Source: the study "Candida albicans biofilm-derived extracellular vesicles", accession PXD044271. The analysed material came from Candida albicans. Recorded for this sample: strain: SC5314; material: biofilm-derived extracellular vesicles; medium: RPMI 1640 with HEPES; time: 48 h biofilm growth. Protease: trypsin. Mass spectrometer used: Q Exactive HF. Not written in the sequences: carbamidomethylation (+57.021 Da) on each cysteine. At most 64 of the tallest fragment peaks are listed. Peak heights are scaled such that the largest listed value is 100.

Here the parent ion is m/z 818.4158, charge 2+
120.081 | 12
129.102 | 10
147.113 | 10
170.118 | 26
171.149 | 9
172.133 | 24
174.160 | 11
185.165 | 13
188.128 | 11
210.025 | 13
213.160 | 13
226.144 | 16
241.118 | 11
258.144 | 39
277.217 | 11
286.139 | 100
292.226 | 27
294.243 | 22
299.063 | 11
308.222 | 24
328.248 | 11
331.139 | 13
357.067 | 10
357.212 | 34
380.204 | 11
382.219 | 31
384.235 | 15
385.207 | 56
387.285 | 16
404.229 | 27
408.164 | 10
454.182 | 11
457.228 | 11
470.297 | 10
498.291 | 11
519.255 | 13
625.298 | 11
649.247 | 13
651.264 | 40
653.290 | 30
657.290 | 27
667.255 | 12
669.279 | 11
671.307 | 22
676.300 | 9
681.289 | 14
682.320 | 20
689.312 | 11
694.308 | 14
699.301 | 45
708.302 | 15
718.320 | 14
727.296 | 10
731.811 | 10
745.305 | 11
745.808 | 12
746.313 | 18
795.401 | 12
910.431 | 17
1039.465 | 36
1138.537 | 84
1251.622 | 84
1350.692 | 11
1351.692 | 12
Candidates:
1. N[+0.9840]GLVIVEDLYDWAK 98%
Modified residues: deamidation on N1
Formula: C76H114N16O24
Calculated monoisotopic mass: 1634.8192 Da
Precursor mass error: -1.3 ppm
Bonds covered: 10 of 13
From protein: Op4p (OP4, A0A1D8PFJ9)
Taxon: Candida albicans
Order not shown by the fragments: N1-L3, W12-A13
Assignments:
129.102 → y1-18
147.113 → y1
258.144 → a3
286.139 → b3
357.212 → a4
385.207 → b4
404.229 → y3
457.228 → internal IVED
470.297 → a5
498.291 → b5
519.255 → y4
682.320 → y5
795.401 → y6
910.431 → y7
1039.465 → y8
1138.537 → y9
1251.622 → y10
1350.692 → y11
1351.692 → y11 iso1